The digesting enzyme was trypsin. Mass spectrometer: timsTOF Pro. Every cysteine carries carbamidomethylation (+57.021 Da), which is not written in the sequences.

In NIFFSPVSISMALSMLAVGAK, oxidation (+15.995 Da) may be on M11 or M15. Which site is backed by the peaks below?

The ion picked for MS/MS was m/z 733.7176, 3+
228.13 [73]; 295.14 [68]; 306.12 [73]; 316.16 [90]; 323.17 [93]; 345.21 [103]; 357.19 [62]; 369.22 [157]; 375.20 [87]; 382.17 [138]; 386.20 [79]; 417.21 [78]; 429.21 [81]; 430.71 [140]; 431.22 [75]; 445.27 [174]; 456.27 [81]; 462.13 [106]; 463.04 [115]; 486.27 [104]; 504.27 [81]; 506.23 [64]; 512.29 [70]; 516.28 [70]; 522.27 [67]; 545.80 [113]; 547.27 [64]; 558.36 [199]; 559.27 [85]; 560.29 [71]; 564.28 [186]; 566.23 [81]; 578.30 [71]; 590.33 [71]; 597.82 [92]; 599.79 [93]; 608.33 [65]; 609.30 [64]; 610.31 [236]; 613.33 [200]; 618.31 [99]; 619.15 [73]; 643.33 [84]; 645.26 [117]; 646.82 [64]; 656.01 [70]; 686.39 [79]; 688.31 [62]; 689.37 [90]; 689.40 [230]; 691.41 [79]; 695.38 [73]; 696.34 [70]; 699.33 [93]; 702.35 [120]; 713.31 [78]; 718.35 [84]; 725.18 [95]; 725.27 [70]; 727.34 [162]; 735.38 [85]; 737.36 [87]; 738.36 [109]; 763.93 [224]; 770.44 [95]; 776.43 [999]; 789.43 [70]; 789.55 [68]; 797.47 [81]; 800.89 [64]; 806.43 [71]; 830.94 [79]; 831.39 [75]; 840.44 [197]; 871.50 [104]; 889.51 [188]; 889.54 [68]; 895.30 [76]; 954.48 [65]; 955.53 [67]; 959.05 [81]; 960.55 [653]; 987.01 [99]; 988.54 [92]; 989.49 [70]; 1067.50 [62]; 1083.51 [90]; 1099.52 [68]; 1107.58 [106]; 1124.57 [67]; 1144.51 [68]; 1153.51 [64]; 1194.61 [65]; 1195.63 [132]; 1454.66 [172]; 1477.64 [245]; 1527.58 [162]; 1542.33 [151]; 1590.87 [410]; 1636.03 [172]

It is on M11, making the peptide NIFFSPVSISM(+15.99)ALSMLAVGAK. Localization to M11 is in line with y7+ at 689.40, y8+ at 776.43 and y10+ at 960.55; localization to M15 is not.

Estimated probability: 0.99
Marked peaks: 228.13 -> b2+ | 345.21 -> y7++ | 357.19 -> b3-H2O+ | 375.20 -> b3+ | 382.17 -> int FFS | 445.27 -> y5+ | 522.27 -> b4+ | 558.36 -> y6+ | 597.82 -> y12++ | 609.30 -> b5+ | 689.37 -> y14-NH3++ | 689.40 -> y7+ | 776.43 -> y8+ | 830.94 -> y17-NH3++ | 871.50 -> y9-H2O+ | 889.51 -> y9+ | 960.55 -> y10+ | 1107.58 -> y11+ | 1194.61 -> y12+ | 1590.87 -> y16+